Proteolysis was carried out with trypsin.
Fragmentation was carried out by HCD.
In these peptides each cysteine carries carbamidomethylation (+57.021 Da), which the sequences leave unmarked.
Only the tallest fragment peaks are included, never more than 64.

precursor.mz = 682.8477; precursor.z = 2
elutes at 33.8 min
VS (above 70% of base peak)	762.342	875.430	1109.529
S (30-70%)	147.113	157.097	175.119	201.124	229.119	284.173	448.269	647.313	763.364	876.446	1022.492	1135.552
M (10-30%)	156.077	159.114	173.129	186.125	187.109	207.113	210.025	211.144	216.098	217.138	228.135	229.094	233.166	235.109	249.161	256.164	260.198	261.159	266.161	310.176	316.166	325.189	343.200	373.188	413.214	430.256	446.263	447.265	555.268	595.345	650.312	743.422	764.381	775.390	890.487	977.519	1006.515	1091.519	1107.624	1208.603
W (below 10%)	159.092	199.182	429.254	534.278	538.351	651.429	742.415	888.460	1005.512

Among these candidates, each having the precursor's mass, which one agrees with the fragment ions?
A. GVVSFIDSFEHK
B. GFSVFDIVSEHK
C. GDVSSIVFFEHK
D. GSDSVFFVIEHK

Candidate A. b and y ion matches: 13 for A, 3 for B, 3 for C and 3 for D.

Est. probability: 99%
Labelled peaks:
147.113 → y1
157.097 → b2
159.114 → int VS-CO
187.109 → int VS
201.124 → int ID-CO
207.113 → int SF-CO
229.119 → int ID
233.166 → int FI-CO
235.109 → int SF
256.164 → b3
261.159 → int FI
266.161 → y2-H2O
284.173 → y2
325.189 → b4-H2O
343.200 → b4
413.214 → y3
555.268 → y9++
647.313 → y5
762.342 → y6
875.430 → y7
1022.492 → y8
1091.519 → y9-H2O
1109.529 → y9
1208.603 → y10